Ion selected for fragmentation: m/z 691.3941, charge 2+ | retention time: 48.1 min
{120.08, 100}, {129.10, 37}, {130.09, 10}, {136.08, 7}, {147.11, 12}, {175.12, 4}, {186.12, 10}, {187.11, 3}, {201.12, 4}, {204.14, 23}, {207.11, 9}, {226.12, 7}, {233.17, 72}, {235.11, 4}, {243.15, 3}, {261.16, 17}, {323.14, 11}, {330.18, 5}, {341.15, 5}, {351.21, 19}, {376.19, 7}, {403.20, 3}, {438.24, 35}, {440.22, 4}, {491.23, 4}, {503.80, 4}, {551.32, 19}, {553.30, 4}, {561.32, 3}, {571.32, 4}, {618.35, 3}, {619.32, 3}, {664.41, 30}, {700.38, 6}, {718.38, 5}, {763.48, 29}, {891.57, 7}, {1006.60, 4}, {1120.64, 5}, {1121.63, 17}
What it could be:
1. FLDN(+0.98)KVLLSFGK, 0.99
Source protein: 1-aminocyclopropane-1-carboxylate synthase-like protein 1 (ACCS, Q96QU6)
Protein's organism: Homo sapiens
Observed mass: 1380.774 Da
Order not fixed by the main ion series: F1-L2
Fragment assignments:
imm F: 120.08
y1-H2O: 129.10
y1-NH3: 130.09
y1: 147.11
y2-H2O: 186.12
y2-NH3: 187.11
internal LS: 201.12
y2: 204.14
internal SF-CO: 207.11
a2: 233.17
internal SF: 235.11
b2: 261.16
y3: 351.21
b3: 376.19
y4: 438.24
y9^2+: 503.80
y5: 551.32
y10^2+: 561.32
b5: 619.32
y6: 664.41
b6: 718.38
y7: 763.48
y8: 891.57
y9: 1006.60
y10: 1121.63

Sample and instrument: This one is from Homo sapiens. For digestion, trypsin was used. Note that fragmentation was by HCD.